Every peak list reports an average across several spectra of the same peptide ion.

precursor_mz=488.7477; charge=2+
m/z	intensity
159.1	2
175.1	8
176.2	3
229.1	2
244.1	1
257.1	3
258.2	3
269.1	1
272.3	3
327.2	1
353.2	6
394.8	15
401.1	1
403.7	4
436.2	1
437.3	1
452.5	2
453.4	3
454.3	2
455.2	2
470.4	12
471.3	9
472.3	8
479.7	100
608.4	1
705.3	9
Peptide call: LGTPAC[Carbamidomethyl]TTR [99%]
Modifications: carbamidomethylation on C6
Elemental formula: C39H69N13O14S
Calculated mass: 975.4808 Da
Intensity explained: 71%
Bond coverage: 3 of 8
Taxon: Schizosaccharomyces pombe
Peak identities: {"y1": 175.1, "b3": 272.3, "y6(2+)": 353.2, "y7-H2O(2+)": 394.8, "y7(2+)": 403.7, "prec-H2O(2+)": 479.7, "y6": 705.3}

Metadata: The sample is from Schizosaccharomyces pombe. Fragmented using CID. Expect fragment mass errors of up to 0.5 m/z.